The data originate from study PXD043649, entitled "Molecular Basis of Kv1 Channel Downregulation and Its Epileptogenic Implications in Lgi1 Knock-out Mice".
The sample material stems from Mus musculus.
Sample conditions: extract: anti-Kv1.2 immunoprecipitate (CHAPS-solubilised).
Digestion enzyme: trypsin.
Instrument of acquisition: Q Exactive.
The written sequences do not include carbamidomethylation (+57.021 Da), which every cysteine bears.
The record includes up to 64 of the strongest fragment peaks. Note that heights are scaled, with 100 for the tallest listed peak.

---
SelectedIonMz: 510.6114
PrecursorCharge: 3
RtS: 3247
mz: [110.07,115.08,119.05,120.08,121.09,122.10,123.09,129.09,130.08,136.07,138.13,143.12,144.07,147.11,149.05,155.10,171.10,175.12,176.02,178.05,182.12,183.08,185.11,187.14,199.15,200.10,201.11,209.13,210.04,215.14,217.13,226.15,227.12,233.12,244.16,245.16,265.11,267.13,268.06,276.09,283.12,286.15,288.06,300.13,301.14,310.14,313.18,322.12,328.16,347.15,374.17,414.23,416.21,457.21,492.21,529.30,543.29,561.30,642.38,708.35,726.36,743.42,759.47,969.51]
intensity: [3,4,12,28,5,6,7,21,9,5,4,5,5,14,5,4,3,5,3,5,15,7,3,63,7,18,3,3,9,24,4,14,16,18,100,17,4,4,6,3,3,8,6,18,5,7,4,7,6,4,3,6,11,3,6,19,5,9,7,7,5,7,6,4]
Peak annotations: y2 244.16, a2 187.14, immonium F 120.08, b2 215.14, y5 529.30, int(AQ) 200.10, y2-H2O 226.15, y4 416.21, b5 561.30, y6 642.38, y7 743.42, b4 414.23, b5-H2O 543.29, y6-NH3^2 313.18, y9 969.51, int(FPE) 374.17
Peptide call: TLAQFPETLLGDPK
Chance of being right: 0.99
PTMs: none
Molecular formula: C70H112N16O22
Precursor error: -0.9 ppm
Share of listed intensity explained: 49%
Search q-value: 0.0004
Source protein: Potassium voltage-gated channel subfamily A member 2 (Kcna2, P63141)
Position in protein: 50-63
Taxon: Mus musculus
Residues the ladder does not order: T1-L2, A3-Q4, P6-E7, G11-D12, P13-K14